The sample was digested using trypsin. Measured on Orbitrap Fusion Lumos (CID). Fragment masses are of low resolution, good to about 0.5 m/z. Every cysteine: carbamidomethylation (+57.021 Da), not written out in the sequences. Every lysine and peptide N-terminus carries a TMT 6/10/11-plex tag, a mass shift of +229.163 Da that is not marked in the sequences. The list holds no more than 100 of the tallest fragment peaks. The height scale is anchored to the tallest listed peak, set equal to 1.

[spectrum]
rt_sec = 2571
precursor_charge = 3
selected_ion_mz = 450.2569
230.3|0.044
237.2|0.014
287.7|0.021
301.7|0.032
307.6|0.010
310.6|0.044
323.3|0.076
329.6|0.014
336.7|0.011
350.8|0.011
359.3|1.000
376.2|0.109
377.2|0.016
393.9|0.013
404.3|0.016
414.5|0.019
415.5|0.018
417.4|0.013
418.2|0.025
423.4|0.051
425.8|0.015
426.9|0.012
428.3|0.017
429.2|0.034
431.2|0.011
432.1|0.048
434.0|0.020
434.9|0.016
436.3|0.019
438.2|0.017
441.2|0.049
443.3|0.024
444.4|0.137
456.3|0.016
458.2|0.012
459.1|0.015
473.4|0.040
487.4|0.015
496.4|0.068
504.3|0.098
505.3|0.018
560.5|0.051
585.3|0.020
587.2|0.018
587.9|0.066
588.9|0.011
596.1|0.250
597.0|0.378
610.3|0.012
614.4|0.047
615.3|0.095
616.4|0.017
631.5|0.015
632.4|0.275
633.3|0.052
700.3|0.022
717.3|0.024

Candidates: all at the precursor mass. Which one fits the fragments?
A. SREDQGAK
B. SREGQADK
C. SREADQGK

The peptide is SREDQGAK (A). Matched b and y ions per candidate: 10 for A, 6 for B and 7 for C.

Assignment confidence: confident
Peaks accounted for:
m/z 359.3: b4++
m/z 632.4: y4
m/z 444.4: parent-H2O+++
m/z 376.2: y1
m/z 504.3: y3
m/z 615.3: y4-NH3
m/z 633.3: y4 M+1
m/z 423.4: b5++
m/z 473.4: b2
m/z 301.7: b3++
m/z 717.3: b4
m/z 700.3: b4-NH3
m/z 505.3: y3 M+1
m/z 616.4: y4-NH3 M+1
m/z 377.2: y1 M+1